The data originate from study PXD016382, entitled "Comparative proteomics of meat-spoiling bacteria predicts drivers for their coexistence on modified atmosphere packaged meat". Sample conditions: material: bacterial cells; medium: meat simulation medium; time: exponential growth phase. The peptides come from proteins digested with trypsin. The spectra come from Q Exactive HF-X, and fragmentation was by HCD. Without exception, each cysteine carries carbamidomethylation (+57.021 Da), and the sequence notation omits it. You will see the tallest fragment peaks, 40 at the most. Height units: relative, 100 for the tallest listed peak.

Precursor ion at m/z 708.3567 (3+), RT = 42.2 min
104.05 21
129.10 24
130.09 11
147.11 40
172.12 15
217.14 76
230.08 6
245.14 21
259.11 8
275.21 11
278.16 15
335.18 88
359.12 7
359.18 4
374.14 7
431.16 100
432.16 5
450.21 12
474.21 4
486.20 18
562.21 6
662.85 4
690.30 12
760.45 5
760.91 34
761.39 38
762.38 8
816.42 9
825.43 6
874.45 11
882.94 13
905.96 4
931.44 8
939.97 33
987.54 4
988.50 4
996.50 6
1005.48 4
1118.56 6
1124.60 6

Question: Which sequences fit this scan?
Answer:
1. MLNDEPVEAHILPCGGDKK (confidence 0.99)

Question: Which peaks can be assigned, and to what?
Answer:
  147.11 y1
  275.21 y2
  874.45 y8
  987.54 y9
  1124.60 y10
  662.85 y12++
  760.91 y14++
  825.43 y15++
  882.94 y16++
  939.97 y17++
  996.50 y18++
  245.14 b2
  359.18 b3
  474.21 b4
  129.10 y1-H2O
  130.09 y1-NH3
  816.42 y15-H2O++
  931.44 y17-NH3++
  217.14 a2
  230.08 int ND
  359.12 int NDE
  104.05 immonium M

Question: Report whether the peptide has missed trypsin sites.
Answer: Missed cleavages: 1; C-terminal to K18.